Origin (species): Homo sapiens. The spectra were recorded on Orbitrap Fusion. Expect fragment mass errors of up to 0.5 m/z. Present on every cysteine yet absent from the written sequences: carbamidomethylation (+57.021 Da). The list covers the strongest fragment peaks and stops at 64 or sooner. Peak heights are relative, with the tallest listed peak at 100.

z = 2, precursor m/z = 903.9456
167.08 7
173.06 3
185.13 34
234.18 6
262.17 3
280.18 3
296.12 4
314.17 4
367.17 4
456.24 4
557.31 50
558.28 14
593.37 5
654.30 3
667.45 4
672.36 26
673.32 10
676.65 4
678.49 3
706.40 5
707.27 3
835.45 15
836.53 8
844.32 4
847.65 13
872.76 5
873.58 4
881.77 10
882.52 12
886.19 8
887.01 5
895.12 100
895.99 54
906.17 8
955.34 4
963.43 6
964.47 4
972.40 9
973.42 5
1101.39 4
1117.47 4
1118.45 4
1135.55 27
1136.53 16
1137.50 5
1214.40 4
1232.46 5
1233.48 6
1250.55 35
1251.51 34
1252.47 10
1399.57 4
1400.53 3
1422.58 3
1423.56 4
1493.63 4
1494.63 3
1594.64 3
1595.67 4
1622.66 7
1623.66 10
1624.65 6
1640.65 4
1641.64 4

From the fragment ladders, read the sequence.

The uncharged mass of the precursor at m/z 903.9456 (2+) is 1805.877 Da.

y series from the C-terminal end, starting value H2O + H+ (19.018):
y(n) 185.13: +166.11 = an open gap
y(n) 314.17: +129.04 = E
y(n) 456.24: +142.07 = tentatively A + A
y(n) 557.31: +101.07 = T
y(n) 672.36: +115.05 = D
y(n) 844.32: +171.96 = perhaps A + T, or D + G (order unknown)
y(n) 972.40: +128.08 = K/Q
y(n) 1101.39: +128.99 = E
y(n) 1214.40: +113.01 = L/I
y(n) 1399.57: +185.17 = perhaps A + N, or G + K/Q (order unknown)
y(n) 1640.65: +241.08 = perhaps K/Q + L/I (order unknown)
Delta mass, final y ion to intact peptide (MH+): 166.23 = an open gap

b series, read from the N-terminus, starting from a proton (1.007):
b(n) 280.18: +279.17 = an open gap
b(n) 593.37: +313.19 = an open gap
b(n) 706.40: +113.03 = L/I
b(n) 835.45: +129.05 = E
b(n) 963.43: +127.98 = K/Q
b(n) 1135.55: +172.12 = perhaps A + T, or D + G (order unknown)
b(n) 1250.55: +115.00 = D
b(n) 1422.58: +172.03 = perhaps A + T, or D + G (order unknown)
b(n) 1493.63: +71.05 = A
From the last b ion up to MH+ less water: 295.24 = an open gap

Given the precursor mass, the b ion at 280.18 and the y ion at 1640.65 break bonds that are 112.94 apart: L/I
Given the precursor mass, the b ion at 280.18 and the y ion at 1399.57 break bonds that are 128.14 apart: K/Q
Given the precursor mass, the b ion at 1422.58 and the y ion at 456.24 break bonds that are 70.93 apart: A

The steps fix {166.23}L(K/Q){185.17}LE(K/Q){172.12}DTAAE{166.11}, where a mass stands for residues that they leave open. L is written for L/I.

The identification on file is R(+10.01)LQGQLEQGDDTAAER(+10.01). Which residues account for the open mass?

R(+10.01) weighs 166.109, for the gap of 166.23.
GQ weighs 185.080, for the gap of 185.17.
GD weighs 172.048, for the gap of 172.12.
R(+10.01) weighs 166.109, for the gap of 166.11.
The peptide's calculated mass is 1805.877 Da.

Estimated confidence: 99%
Identified fragments: 167.08: y1-H2O, 185.13: y1, 262.17: b2-H2O, 280.18: b2, 296.12: y2-H2O, 314.17: y2, 367.17: y3-H2O, 456.24: y4, 557.31: y5, 558.28: y5 13C, 593.37: b5, 654.30: y6-H2O, 672.36: y6, 673.32: y6 13C, 678.49: a6, 706.40: b6, 835.45: b7, 836.53: b7 13C, 844.32: y8, 895.12: precursor-H2O^2, 955.34: y9-NH3, 963.43: b8, 964.47: b8 13C, 972.40: y9, 973.42: y9 13C, 1101.39: y10, 1117.47: b10-H2O, 1135.55: b10, 1136.53: b10 13C, 1214.40: y11, 1233.48: b11-NH3, 1250.55: b11, 1399.57: y13, 1400.53: y13 13C, 1422.58: b13, 1493.63: b14, 1494.63: b14 13C, 1623.66: y15-NH3, 1624.65: y15-NH3 13C, 1640.65: y15, 1641.64: y15 13C